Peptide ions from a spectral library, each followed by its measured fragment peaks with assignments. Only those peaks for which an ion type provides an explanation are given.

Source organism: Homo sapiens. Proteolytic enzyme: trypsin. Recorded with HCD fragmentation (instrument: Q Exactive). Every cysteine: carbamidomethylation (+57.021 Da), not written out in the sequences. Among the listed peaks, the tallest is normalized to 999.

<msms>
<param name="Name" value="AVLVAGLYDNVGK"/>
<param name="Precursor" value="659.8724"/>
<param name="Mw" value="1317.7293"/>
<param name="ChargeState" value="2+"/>
<peak_list>
<pt m_z="129.102" RelativeIntensity="612" ion="y1-H2O"/>
<pt m_z="130.086" RelativeIntensity="193" ion="y1-NH3"/>
<pt m_z="136.076" RelativeIntensity="604" ion="immonium Y"/>
<pt m_z="143.118" RelativeIntensity="574" ion="a2"/>
<pt m_z="147.113" RelativeIntensity="372" ion="y1"/>
<pt m_z="153.102" RelativeIntensity="356" ion="b2-H2O"/>
<pt m_z="171.113" RelativeIntensity="999" ion="b2"/>
<pt m_z="204.134" RelativeIntensity="209" ion="y2"/>
<pt m_z="242.150" RelativeIntensity="215" ion="int(AGL)"/>
<pt m_z="284.197" RelativeIntensity="845" ion="b3"/>
<pt m_z="417.247" RelativeIntensity="172" ion="y4"/>
<pt m_z="695.332" RelativeIntensity="147" ion="y6"/>
<pt m_z="865.440" RelativeIntensity="208" ion="y8"/>
<pt m_z="936.478" RelativeIntensity="326" ion="y9"/>
</peak_list>
</msms>
Confidence: 0.99

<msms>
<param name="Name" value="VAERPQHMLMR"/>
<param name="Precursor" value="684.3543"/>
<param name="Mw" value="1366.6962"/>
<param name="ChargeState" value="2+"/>
<peak_list>
<pt m_z="102.055" RelativeIntensity="147" ion="immonium E"/>
<pt m_z="104.053" RelativeIntensity="341" ion="immonium M"/>
<pt m_z="112.087" RelativeIntensity="94" ion="immonium R-NH3"/>
<pt m_z="158.092" RelativeIntensity="116" ion="y1-NH3"/>
<pt m_z="175.119" RelativeIntensity="999" ion="y1"/>
<pt m_z="409.717" RelativeIntensity="131" ion="b7 2+"/>
<pt m_z="456.257" RelativeIntensity="179" ion="b4"/>
<pt m_z="475.237" RelativeIntensity="151" ion="b8 2+"/>
<pt m_z="531.780" RelativeIntensity="124" ion="b9 2+"/>
<pt m_z="534.782" RelativeIntensity="184" ion="y8 2+"/>
<pt m_z="675.843" RelativeIntensity="250" ion="parent-NH3 2+"/>
<pt m_z="912.454" RelativeIntensity="194" ion="y7"/>
</peak_list>
</msms>
Confidence: 0.99

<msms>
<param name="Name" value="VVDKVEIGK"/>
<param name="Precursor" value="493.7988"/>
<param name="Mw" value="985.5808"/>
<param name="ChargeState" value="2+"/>
<peak_list>
<pt m_z="129.102" RelativeIntensity="999" ion="y1-H2O"/>
<pt m_z="130.086" RelativeIntensity="373" ion="y1-NH3"/>
<pt m_z="147.113" RelativeIntensity="505" ion="y1"/>
<pt m_z="171.149" RelativeIntensity="453" ion="a2"/>
<pt m_z="199.144" RelativeIntensity="97" ion="b2"/>
<pt m_z="204.134" RelativeIntensity="157" ion="y2"/>
<pt m_z="317.219" RelativeIntensity="77" ion="y3"/>
<pt m_z="444.264" RelativeIntensity="89" ion="y8 2+"/>
<pt m_z="484.796" RelativeIntensity="76" ion="parent-H2O 2+"/>
<pt m_z="485.289" RelativeIntensity="155" ion="parent-NH3 2+"/>
<pt m_z="788.451" RelativeIntensity="165" ion="y7"/>
</peak_list>
</msms>
Confidence: 0.99

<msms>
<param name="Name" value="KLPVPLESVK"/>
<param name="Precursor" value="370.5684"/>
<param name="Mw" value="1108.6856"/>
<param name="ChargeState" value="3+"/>
<peak_list>
<pt m_z="102.055" RelativeIntensity="123" ion="immonium E"/>
<pt m_z="129.102" RelativeIntensity="999" ion="y1-H2O"/>
<pt m_z="130.086" RelativeIntensity="416" ion="y1-NH3"/>
<pt m_z="147.113" RelativeIntensity="717" ion="y1"/>
<pt m_z="211.144" RelativeIntensity="286" ion="b4-NH3 2+"/>
<pt m_z="224.176" RelativeIntensity="216" ion="b2-H2O"/>
<pt m_z="242.186" RelativeIntensity="208" ion="b2"/>
<pt m_z="246.181" RelativeIntensity="141" ion="y2"/>
<pt m_z="322.215" RelativeIntensity="208" ion="b3-NH3"/>
<pt m_z="333.216" RelativeIntensity="237" ion="y3"/>
<pt m_z="336.700" RelativeIntensity="301" ion="y6 2+"/>
<pt m_z="339.239" RelativeIntensity="238" ion="b3"/>
<pt m_z="340.187" RelativeIntensity="135" ion="int(PLE)"/>
<pt m_z="410.312" RelativeIntensity="128" ion="a4"/>
<pt m_z="421.281" RelativeIntensity="172" ion="b4-NH3"/>
<pt m_z="438.307" RelativeIntensity="405" ion="b4"/>
<pt m_z="444.244" RelativeIntensity="192" ion="y4-H2O"/>
<pt m_z="462.256" RelativeIntensity="296" ion="y4"/>
<pt m_z="575.340" RelativeIntensity="243" ion="y5"/>
<pt m_z="672.393" RelativeIntensity="246" ion="y6"/>
</peak_list>
</msms>
Confidence: 0.99